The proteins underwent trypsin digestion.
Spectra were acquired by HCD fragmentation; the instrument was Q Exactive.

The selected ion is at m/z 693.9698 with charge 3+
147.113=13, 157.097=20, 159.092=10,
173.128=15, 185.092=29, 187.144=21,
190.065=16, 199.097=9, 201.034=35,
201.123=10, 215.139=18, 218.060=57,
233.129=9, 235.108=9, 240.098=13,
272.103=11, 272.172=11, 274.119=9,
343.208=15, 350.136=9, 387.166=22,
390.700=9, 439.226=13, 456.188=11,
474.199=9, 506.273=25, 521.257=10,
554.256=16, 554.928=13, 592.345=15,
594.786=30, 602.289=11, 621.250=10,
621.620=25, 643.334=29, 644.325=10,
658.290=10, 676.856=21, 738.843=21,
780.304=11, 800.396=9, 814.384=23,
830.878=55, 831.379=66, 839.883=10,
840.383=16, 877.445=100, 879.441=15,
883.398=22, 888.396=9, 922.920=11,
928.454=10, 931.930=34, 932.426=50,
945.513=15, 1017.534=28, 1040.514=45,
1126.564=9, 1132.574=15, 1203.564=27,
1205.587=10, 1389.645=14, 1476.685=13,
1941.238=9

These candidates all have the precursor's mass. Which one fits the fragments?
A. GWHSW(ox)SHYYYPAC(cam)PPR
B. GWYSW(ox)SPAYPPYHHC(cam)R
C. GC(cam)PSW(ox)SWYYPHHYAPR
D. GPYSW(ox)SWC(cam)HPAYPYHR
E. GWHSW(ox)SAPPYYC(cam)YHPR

Choose C, GC(cam)PSW(ox)SWYYPHHYAPR. Looking at matched b and y ions, we get 1 for A, 0 for B, 17 for C, 1 for D and 1 for E.

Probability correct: 90%
Peaks accounted for:
157.097: internal PS-CO
159.092: imm(W)
185.092: internal PS
190.065: a2
218.060: b2
235.108: internal YA
272.172: y2
274.119: internal SW
343.208: y3
387.166: internal PSW(ox)
390.700: y6^2
439.226: y7^2
474.199: internal PSW(ox)S
506.273: y4
602.289: y9^2
621.620: y14^3
643.334: y5
738.843: y11^2
830.878: y12-H2O^2
831.379: y12-H2O^2 iso1
839.883: y12^2
840.383: y12^2 iso1
877.445: y7
883.398: y13^2
922.920: y14-H2O^2
931.930: y14^2
932.426: y14^2 iso1
1040.514: y8
1203.564: y9
1389.645: y10
1476.685: y11